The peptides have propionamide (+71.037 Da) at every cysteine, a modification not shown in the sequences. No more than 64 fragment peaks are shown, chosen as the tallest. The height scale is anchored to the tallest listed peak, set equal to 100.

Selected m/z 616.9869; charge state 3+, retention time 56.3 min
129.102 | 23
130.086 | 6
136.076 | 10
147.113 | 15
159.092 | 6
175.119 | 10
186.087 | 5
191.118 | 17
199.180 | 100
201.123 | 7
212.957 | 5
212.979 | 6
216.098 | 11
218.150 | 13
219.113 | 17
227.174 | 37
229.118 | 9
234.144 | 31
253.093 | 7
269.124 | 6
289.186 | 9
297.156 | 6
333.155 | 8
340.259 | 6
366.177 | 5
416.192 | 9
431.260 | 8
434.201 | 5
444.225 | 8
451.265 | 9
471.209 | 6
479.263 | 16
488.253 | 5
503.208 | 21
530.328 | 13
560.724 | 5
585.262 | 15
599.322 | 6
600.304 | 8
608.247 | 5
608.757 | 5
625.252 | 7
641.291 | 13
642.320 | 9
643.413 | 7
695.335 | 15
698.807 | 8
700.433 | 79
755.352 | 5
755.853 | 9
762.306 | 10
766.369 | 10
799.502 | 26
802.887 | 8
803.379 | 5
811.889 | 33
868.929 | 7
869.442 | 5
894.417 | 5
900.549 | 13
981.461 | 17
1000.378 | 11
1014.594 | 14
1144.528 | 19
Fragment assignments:
129.102 y1-H2O
130.086 y1-NH3
136.076 Imm-Y
147.113 y1
159.092 Imm-W
199.180 a2
201.123 y2-NH3
216.098 internal SQ
218.150 y2
227.174 b2
229.118 internal LD
253.093 internal DH
289.186 y3
333.155 internal W(kyn)AA
340.259 b3
366.177 internal LDH
479.263 y4
641.291 y11(2+)
695.335 y6
698.807 y12(2+)
755.352 y13(2+)
766.369 y7
802.887 y14-H2O(2+)
803.379 y14-NH3(2+)
811.889 y14(2+)
894.417 y8
981.461 y9
1144.528 y10
ID: LIILDHYSQASEW(kyn)AAK - 90%
Modified residues: oxidation to kynurenine on W13
Formula: C84H129N21O26
Calculated monoisotopic mass: 1847.9418 Da
Mass error: -1.6 ppm
Explained intensity: 50%
Bonds covered: 13 of 15
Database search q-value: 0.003
Neutral mass: 1847.939 Da

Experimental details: Source species: Bos taurus. Enzymatic digestion was performed using trypsin. Note that the instrument was Q Exactive HF.